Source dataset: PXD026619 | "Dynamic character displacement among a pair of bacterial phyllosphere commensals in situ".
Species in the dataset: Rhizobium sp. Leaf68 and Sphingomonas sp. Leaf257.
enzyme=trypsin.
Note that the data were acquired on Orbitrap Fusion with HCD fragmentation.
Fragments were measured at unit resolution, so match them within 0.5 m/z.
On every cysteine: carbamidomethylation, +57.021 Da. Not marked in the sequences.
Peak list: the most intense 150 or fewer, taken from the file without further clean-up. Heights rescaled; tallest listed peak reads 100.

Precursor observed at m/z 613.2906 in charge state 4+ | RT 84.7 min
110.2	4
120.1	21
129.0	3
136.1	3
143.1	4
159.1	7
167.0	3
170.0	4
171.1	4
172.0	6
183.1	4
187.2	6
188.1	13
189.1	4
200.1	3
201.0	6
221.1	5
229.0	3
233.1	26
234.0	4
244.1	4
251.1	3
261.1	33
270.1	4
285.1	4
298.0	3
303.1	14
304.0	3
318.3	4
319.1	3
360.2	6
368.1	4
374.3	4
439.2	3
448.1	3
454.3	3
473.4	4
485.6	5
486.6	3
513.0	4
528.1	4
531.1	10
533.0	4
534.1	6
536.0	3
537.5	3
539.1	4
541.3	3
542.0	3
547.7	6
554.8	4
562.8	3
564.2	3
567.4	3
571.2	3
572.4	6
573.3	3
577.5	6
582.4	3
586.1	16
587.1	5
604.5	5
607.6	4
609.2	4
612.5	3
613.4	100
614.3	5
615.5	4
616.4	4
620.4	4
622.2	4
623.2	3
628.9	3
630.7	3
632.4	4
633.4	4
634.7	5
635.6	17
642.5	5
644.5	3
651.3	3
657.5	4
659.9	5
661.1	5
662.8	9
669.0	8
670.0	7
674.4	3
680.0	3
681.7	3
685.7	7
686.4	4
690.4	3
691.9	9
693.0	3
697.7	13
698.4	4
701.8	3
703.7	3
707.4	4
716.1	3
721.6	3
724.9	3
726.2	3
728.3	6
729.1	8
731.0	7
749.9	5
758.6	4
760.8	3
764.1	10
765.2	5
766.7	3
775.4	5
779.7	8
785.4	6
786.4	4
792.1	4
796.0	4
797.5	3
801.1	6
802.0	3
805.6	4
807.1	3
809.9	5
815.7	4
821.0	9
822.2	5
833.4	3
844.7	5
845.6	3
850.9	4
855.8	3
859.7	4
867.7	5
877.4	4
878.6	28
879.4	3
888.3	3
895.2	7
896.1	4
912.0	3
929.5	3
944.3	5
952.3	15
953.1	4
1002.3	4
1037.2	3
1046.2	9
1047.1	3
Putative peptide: MEVSTFDNAHSFRPMAGVVAHF - 0.99
Elemental formula: C109H160N30O31S2; Calculated mass: 2449.1307 Da; Precursor mass error: +1.0 ppm; Intensity explained: 25%; Bond coverage: 9 of 21; Source protein: Opacity protein (N4G62_08545, A0ABU5LQ67)
Labelled peaks: immonium H (110.2), immonium F (120.1), a2+ (233.1), b2+ (261.1), y2+ (303.1), b3+ (360.2), y5+ (572.4), y5+ 13C (573.3), y16+++ (586.1), y11++ (616.4), y19+++ (697.7), y14++ (764.1), y15++ (821.0), y16++ (878.6), y17++ (952.3), y19-H2O++ (1037.2), y19++ (1046.2)